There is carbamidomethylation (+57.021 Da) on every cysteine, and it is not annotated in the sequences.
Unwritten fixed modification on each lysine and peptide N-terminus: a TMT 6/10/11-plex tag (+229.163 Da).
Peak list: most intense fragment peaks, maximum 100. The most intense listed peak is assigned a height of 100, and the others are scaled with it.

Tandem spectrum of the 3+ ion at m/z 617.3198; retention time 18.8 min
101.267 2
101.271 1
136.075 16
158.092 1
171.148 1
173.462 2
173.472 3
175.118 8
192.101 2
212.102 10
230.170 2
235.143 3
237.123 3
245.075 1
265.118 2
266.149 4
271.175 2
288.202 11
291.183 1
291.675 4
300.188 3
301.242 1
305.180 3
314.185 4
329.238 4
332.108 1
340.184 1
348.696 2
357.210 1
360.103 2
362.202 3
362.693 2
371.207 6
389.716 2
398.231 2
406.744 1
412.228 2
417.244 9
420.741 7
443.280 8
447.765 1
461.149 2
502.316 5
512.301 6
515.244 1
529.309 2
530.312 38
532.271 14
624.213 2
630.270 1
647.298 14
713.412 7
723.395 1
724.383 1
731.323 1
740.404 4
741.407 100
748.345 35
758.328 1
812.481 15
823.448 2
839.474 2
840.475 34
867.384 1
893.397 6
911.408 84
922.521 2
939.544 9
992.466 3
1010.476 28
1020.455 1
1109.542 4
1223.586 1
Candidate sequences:
1. VNSPNVVYTDDEIR	0.99
Mods: only the fixed ones; Molecular formula: C77[13C]4H129N20[15N]O28; Error: -2.4 ppm; Share of listed intensity explained: 87%; Bonds covered: 13 of 13; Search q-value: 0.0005; Protein's organism: Chaetomium thermophilum; Order taken from the database: none
Identified fragments: {"136.08": "immonium Y", "158.09": "y1-NH3", "175.12": "y1", "212.10": "int(PN)", "230.17": "tag ion", "237.12": "int(YT-CO)", "245.08": "int(DE)", "265.12": "int(YT)", "271.18": "y2-NH3", "288.20": "y2", "301.24": "a1", "329.24": "b1", "332.11": "int(TDD)", "360.10": "int(DDE)", "417.24": "y3", "443.28": "b2", "461.15": "int(TDDE)", "502.32": "a3", "512.30": "b3-H2O", "515.24": "y4-NH3", "530.31": "b3", "532.27": "y4", "630.27": "y5-NH3", "647.30": "y5", "713.41": "a5", "723.40": "b5-H2O", "724.38": "b5-NH3", "731.32": "y6-NH3", "741.41": "b5", "748.35": "y6", "812.48": "a6", "823.45": "b6-NH3", "840.48": "b6", "893.40": "y7-H2O", "911.41": "y7", "922.52": "b7-NH3", "939.54": "b7", "992.47": "y8-H2O", "1010.48": "y8", "1109.54": "y9", "1223.59": "y10"}

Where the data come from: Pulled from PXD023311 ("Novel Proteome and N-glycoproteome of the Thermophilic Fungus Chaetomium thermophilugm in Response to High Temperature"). The biological material was derived from Thermochaetoides thermophila. Conditions of this sample: strain: CGMCC 3.17990; material: mycelium; medium: CCM medium; time: 3 days growth; temperature: 30, 50 and 55 °C mixed in one TMT set; fraction: 5. Protein digestion was performed with trypsin. The spectra come from Q Exactive Plus, and fragmentation was by HCD.